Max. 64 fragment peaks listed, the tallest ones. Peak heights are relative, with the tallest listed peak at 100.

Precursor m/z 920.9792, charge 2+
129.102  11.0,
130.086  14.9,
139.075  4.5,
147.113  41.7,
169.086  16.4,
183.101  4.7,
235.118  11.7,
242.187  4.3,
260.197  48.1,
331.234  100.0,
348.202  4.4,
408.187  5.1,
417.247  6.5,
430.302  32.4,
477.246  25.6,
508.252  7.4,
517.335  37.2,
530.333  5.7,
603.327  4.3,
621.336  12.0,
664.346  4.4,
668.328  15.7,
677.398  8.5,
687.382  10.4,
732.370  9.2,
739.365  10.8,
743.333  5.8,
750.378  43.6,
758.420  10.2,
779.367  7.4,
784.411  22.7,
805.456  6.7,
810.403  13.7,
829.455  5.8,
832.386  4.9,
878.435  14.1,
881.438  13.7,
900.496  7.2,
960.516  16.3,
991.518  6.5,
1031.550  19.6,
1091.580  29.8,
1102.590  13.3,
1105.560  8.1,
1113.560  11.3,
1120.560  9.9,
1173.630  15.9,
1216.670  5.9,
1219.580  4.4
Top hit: SSVPHLEPLAAAC[Trioxidation]SVALK (prob. 0.90)
Mods: trioxidation on C13
Monoisotopic mass: 1839.9400 Da
Precursor mass error: +2.1 ppm
Explained intensity: 78%
Precursor neutral mass: 1839.944 Da
Assigned peaks: 129.102: y1-H2O | 130.086: y1-NH3 | 147.113: y1 | 235.118: int. PH | 242.187: y2-H2O | 260.197: y2 | 331.234: y3 | 348.202: int. PHL | 430.302: y4 | 477.246: int. PHLE | 508.252: b5 | 517.335: y5 | 603.327: b6-H2O | 621.336: b6 | 668.328: y6 | 687.382: int. PHLEPL | 732.370: b7-H2O | 739.365: y7 | 750.378: b7 | 784.411: y15++ | 810.403: y8 | 881.438: y9 | 960.516: b9 | 1031.550: b10 | 1091.580: y11 | 1102.590: b11 | 1173.630: b12

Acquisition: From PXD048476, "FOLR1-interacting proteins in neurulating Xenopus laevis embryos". Sample species: Xenopus laevis. The study asks how folate receptor 1 (FOLR1) acts during neural tube formation beyond its role in folate transport. FOLR1 was immunoprecipitated from lysates of neurulating Xenopus laevis embryos, and the co-precipitated proteins were identified by LC-MS/MS. Control immunoprecipitations used anti-GFP antibody or normal rabbit IgG. Digest: trypsin. Spectrometer: Q Exactive.